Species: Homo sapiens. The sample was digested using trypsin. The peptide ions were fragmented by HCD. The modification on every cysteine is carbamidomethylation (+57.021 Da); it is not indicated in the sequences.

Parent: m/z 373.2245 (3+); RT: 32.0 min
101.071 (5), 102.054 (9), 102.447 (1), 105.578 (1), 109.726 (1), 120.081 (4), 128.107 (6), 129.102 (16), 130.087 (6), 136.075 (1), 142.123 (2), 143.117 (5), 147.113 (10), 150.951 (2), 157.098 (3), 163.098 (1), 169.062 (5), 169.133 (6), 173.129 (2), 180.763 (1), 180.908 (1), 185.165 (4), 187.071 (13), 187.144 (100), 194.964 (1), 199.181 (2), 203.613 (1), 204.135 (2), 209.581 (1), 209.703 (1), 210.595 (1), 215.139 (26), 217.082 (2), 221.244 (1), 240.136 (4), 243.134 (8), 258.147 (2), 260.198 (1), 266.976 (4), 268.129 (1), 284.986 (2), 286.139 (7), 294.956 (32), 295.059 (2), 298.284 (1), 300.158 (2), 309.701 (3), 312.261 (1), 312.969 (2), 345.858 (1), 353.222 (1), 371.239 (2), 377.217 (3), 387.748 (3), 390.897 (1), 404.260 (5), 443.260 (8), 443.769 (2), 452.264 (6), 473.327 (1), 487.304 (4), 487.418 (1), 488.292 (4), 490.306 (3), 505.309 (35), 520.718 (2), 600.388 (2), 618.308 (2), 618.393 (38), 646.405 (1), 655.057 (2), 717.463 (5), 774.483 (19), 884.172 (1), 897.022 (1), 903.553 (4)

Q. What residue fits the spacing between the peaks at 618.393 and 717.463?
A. It works out to 99.070, which fits valine (V) (residue mass 99.068).

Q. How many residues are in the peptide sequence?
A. 10 residues long.

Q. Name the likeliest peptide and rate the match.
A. TLEGVITRTK
Chance of being right: 99%

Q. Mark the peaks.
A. {"147.113": "y(1)", "404.260": "y(3)", "505.309": "y(4)", "618.393": "y(5)", "309.701": "y(5)^2", "717.463": "y(6)", "774.483": "y(7)", "387.748": "y(7)^2", "452.264": "y(8)^2", "215.139": "b(2)", "129.102": "y(1)-H2O", "130.087": "y(1)-NH3", "487.304": "y(4)-H2O", "600.388": "y(5)-H2O", "443.260": "y(8)-H2O^2", "187.144": "a(2)", "157.098": "GV internal", "169.062": "EG-H2O internal", "187.071": "EG internal", "243.134": "LE internal", "268.129": "EGV-H2O internal", "286.139": "EGV internal", "300.158": "LEG internal", "371.239": "ITR internal", "102.054": "Imm-E"}